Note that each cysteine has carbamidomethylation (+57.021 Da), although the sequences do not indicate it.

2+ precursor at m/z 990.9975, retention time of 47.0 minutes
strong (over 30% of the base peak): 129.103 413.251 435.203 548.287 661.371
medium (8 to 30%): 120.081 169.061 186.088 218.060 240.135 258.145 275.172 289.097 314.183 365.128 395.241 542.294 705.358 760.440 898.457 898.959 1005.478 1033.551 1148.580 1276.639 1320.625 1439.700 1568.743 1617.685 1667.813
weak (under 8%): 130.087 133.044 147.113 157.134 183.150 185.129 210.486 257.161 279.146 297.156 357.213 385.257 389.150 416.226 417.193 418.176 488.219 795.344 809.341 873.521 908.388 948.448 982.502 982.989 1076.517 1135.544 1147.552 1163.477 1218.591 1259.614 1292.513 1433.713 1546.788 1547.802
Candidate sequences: {"GQKVEYQDCLVLLCQK": "99%"}
Mods: only the fixed ones
Monoisotopic mass: 1979.9809 Da
Precursor mass error: -0.2 ppm
Bonds covered: 14 of 15
Protein: 60 kDa heat shock protein, mitochondrial-like (LOC116296731, A0A6P8HZE9)
Position in protein: 243-258
Order taken from the database: G1-Q2
Ions assigned:
y1-H2O: 129.103
y1-NH3: 130.087
imm C(cam): 133.044
y1: 147.113
b2-NH3: 169.061
b2: 186.088
y2-H2O: 257.161
y2-NH3: 258.145
y2: 275.172
int. CQ: 289.097
b3-NH3: 297.156
b3: 314.183
int. KVE: 357.213
a4: 385.257
int. DCL: 389.150
b4-H2O: 395.241
b4: 413.251
y3-H2O: 417.193
y3-NH3: 418.176
y3: 435.203
int. DCLV: 488.219
b5: 542.294
y4: 548.287
y5: 661.371
b6: 705.358
y6: 760.440
y7: 873.521
y14 2+: 898.457
y14 2+ 13C: 898.959
b8: 948.448
y8: 1033.551
y9: 1148.580
y10-NH3: 1259.614
y10: 1276.639
b11: 1320.625
b12: 1433.713
y11: 1439.700
b13: 1546.788
b13 13C: 1547.802
y12: 1568.743
y13: 1667.813

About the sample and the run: Source organism: Actinia fragacea. Conditions of this sample: extract: SDT buffer protein extract, trypsin digest. Digestion: trypsin. The peptide ions were fragmented by HCD; the mass spectrometer was Q Exactive HF.